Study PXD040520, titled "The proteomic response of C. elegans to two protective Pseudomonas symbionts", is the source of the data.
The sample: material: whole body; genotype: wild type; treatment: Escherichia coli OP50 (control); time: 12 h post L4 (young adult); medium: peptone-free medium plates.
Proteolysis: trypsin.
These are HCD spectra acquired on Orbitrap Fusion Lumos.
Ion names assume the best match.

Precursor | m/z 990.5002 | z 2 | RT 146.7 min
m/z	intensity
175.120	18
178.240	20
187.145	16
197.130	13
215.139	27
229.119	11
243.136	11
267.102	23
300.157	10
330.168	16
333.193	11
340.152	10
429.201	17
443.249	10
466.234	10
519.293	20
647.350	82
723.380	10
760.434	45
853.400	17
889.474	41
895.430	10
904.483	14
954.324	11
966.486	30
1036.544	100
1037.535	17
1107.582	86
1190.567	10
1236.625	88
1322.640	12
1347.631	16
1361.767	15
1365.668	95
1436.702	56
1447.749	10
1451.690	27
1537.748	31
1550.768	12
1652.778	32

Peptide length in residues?
The peptide is 19 residues long.

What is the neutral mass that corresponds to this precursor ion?
1978.986 Da, i.e. (m/z − 1.00728) × 2.

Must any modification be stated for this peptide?
The answer is no.

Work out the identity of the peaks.
175.120 is y1; 333.193 is y3; 519.293 is y5; 647.350 is y7; 760.434 is y8; 889.474 is y9; 1036.544 is y10; 1107.582 is y11; 1236.625 is y12; 1365.668 is y13; 1436.702 is y14; 1537.748 is y15; 1652.778 is y16; 215.139 is b2; 443.249 is b4; 197.130 is b2-H2O; 187.145 is a2; 229.119 is int LD; 243.136 is int EI; 300.157 is int EIG; 330.168 is int TLD

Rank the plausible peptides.
  LTLDTAEEAFEIGASVTGR - 0.99

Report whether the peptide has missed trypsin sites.
No, none.

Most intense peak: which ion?
m/z 1036.544 is identified as y10, representing the last 10 residues (FEIGASVTGR), charge 1+.

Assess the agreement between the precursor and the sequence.
Theory gives m/z 990.4997; the error is then +0.6 ppm.